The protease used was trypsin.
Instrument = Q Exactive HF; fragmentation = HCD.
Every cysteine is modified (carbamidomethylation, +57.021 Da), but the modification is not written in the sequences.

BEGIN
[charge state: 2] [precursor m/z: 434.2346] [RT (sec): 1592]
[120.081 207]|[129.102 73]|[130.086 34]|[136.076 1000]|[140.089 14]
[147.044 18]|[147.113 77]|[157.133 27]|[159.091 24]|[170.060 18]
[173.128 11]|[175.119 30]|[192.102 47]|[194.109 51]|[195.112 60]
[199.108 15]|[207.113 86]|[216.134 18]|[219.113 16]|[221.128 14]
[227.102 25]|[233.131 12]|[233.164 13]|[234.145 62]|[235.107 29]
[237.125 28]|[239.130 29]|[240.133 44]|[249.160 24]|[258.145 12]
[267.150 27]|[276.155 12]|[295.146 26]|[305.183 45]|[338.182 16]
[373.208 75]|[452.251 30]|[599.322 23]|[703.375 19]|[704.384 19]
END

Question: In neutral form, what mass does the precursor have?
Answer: From (m/z − 1.00728) × 2 we get 866.455 Da.

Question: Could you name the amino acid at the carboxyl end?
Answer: The residue is lysine (K).

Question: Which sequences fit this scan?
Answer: YAFLPEK - 90%

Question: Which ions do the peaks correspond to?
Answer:
| m/z | ion |
|---|---|
| 120.081 | imm. F |
| 129.102 | y1-H2O |
| 130.086 | y1-NH3 |
| 136.076 | imm. Y |
| 147.113 | y1 |
| 199.108 | internal PE-CO |
| 207.113 | a2 |
| 219.113 | internal AF |
| 227.102 | internal PE |
| 235.107 | b2 |
| 258.145 | y2-H2O |
| 276.155 | y2 |
| 373.208 | y3 |

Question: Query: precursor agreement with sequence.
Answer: The calculated m/z equals 434.2342; accordingly, the error equals +1.0 ppm.

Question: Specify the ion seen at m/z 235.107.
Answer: mz=235.107; ion=b2; description=the first 2 residues (YA), charge 1+